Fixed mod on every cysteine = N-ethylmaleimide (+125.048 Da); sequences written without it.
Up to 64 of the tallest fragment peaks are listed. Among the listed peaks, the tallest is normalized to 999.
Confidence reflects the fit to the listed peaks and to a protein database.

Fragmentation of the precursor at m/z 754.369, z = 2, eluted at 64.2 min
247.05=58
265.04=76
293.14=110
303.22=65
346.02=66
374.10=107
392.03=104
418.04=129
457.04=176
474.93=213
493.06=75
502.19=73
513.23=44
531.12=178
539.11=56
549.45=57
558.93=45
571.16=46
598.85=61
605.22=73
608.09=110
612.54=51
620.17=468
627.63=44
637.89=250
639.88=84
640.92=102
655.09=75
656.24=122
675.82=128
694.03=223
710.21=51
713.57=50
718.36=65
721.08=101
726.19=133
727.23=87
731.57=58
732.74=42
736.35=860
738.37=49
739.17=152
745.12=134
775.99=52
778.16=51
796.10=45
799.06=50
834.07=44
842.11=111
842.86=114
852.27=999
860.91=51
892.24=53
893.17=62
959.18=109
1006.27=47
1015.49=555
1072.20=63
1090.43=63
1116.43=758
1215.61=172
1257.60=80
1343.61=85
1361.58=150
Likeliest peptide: EYVTYTGYLDGVK (high)
PTMs: none
Calculated monoisotopic mass: 1506.7242 Da
Matched intensity: 54%
Bonds covered: 9 of 12
Observed mass: 1506.723 Da
Ion assignments:
265.04: a(2)
293.14: b(2)
303.22: y(3)
374.10: b(3)-H2O
392.03: b(3)
418.04: y(4)
474.93: b(4)-H2O
493.06: b(4)
513.23: y(5)-H2O
531.12: y(5)
558.93: y(10)++
608.09: y(11)++
656.24: b(5)
694.03: y(6)
739.17: b(6)-H2O
745.12: parent-H2O++
796.10: b(7)-H2O
852.27: y(8)
959.18: b(8)-H2O
1015.49: y(9)
1090.43: b(9)
1116.43: y(10)
1215.61: y(11)
1343.61: b(12)-H2O
1361.58: b(12)

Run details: Peptides were produced with trypsin as the protease. Note that the data were acquired on Orbitrap Fusion Lumos with CID fragmentation. The fragment scans are low resolution (about ±0.5 m/z).